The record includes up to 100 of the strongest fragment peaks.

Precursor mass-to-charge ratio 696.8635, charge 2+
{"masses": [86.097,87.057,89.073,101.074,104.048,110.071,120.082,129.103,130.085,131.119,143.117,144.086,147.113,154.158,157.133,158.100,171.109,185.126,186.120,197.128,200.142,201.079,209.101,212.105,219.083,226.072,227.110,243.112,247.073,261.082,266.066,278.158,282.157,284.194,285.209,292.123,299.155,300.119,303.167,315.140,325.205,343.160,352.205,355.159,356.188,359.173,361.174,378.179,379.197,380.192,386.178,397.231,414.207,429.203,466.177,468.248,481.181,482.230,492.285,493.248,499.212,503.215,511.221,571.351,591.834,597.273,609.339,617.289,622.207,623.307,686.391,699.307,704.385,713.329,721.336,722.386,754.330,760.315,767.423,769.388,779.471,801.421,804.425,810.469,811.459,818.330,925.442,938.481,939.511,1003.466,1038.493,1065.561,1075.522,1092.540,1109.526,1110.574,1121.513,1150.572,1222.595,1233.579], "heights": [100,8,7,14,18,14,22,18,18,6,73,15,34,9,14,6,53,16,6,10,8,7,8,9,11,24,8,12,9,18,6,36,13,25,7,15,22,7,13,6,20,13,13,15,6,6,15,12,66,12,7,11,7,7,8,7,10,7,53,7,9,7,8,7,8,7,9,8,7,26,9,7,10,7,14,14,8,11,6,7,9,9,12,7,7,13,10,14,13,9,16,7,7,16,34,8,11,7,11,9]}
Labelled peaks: y1 at 147.113, y2 at 278.158, y3 at 379.197, y4 at 492.285, y5 at 623.307, y6 at 722.386, y9 at 1038.493, y10 at 1109.526, y11 at 1222.595, b2 at 171.109, b3 at 284.194, y1-18 at 129.103, y1-17 at 130.085, y3-18 at 361.174, y6-18 at 704.385, y9-17^2 at 511.221, y10-17 at 1092.540, a2 at 143.117, LA-28 internal at 157.133, LA internal at 185.126, immonium L/I at 86.097, immonium N at 87.057
Match: GILANDSVMLTMK 99%
Formula: C59H105N15O19S2; Calculated mass: 1391.7153 Da; Mass error: -2.0 ppm; Bonds covered: 9 of 12; Organism: Apis mellifera; Neutral mass: 1391.712 Da

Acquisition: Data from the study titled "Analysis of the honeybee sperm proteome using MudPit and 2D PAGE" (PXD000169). The sample is from Apis mellifera. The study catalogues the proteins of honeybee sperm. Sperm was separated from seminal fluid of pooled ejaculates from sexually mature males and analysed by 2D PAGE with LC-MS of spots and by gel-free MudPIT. Recorded for this sample: material: sperm; time: adult male, 2-3 weeks after emergence; method: MudPIT, strong cation exchange then C18, Agilent QTOF. Cleavage enzyme: trypsin.